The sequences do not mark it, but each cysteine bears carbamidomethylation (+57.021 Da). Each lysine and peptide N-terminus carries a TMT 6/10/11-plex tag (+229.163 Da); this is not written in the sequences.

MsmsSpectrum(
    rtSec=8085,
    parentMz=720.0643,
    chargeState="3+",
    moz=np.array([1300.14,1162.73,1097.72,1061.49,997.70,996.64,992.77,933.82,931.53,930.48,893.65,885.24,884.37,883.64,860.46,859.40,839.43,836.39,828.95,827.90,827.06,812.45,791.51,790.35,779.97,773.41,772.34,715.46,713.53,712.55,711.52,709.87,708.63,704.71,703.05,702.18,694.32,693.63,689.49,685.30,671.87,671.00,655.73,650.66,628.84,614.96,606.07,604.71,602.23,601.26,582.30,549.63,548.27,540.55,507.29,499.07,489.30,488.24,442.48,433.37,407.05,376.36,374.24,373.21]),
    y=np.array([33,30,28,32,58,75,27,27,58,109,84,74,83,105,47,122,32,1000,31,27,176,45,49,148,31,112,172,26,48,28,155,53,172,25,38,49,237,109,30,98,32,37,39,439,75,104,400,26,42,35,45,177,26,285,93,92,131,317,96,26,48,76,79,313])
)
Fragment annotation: 373.21 -> y3; 488.24 -> y4; 601.26 -> y5; 715.46 -> y6; 772.34 -> y7; 859.40 -> y8; 930.48 -> y9; 1061.49 -> y10; 812.45 -> b6; 883.64 -> b7; 442.48 -> b7++; 996.64 -> b8; 1097.72 -> b9; 549.63 -> b9++; 614.96 -> b10++; 650.66 -> b11++; 694.32 -> b12++; 836.39 -> b15++; 893.65 -> b16++; 540.55 -> b9-H2O++; 606.07 -> b10-H2O++; 827.06 -> b15-H2O++; 489.30 -> y4 13C; 773.41 -> y7 13C; 860.46 -> y8 13C; 931.53 -> y9 13C; 997.70 -> b8 13C
ID: TAPTLVAITMASGNLDPTR, confident, 99%
PTMs: only the fixed ones
Precursor mass error: +2.0 ppm
Bond coverage: 11 of 18
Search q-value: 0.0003
Species: Paratrimastix pyriformis
Order not fixed by the main ion series: T1-V6, P17-R19

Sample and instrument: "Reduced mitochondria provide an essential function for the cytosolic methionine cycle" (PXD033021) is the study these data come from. The sample originates from Paratrimastix pyriformis. Sample conditions: material: cells; tmt channels: differential centrifugation subcellular fractions (LOPIT). Peptides were produced with trypsin as the protease. Fragmentation by CID; spectra measured on Orbitrap Fusion. Fragment masses are of low resolution, good to about 0.5 m/z.